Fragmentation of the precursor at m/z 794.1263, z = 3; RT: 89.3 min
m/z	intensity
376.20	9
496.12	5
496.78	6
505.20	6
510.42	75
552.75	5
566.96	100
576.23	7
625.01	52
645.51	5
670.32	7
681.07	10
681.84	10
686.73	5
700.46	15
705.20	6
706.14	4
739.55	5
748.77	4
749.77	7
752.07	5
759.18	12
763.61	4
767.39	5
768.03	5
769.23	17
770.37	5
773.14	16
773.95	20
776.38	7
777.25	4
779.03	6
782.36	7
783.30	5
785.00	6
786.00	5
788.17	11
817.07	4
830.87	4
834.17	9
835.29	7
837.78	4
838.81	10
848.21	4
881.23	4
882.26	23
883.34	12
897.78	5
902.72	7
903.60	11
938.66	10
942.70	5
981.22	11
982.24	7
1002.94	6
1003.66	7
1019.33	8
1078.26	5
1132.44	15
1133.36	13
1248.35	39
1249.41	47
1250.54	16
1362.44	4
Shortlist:
#1 [TMT6plex]-IGNGVVIHLPGLFEEAEK[TMT6plex]: 0.99
Mods: a TMT 6/10/11-plex tag on the N-terminus and a TMT 6/10/11-plex tag on K18 | Monoisotopic mass: 2379.3568 Da | Precursor error: +0.1 ppm | Share of listed intensity explained: 63% | Bond coverage: 10 of 17 | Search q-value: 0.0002 | Cleavage: one end was not made by the enzyme | Residues whose order the peaks leave open: I1-V6, P10-L12
Matched peaks: 376.20 y1+ or b6-H2O++; 496.12 b3-H2O+; 505.20 y2+; 510.42 b8++; 566.96 b9++; 625.01 y9++; 681.07 y10++; 700.46 b12++; 705.20 y4+; 749.77 y11++; 769.23 b6+; 770.37 b6+ isotope; 773.95 b13++; 788.17 parent-H2O+++; 834.17 y5+; 838.81 b14++; 882.26 b7+; 883.34 b7+ isotope; 902.72 b15++; 938.66 b16++; 981.22 y6+; 982.24 y6+ isotope; 1002.94 b17++; 1019.33 b8+ or y17++; 1132.44 b9+; 1248.35 y9+

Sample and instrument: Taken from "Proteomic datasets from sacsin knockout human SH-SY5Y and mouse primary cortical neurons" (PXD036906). Organism(s): Mus musculus. Proteins were subjected to digestion with trypsin. Precursors were fragmented using CID. Low-resolution MS/MS; allow 0.5 m/z on fragment masses.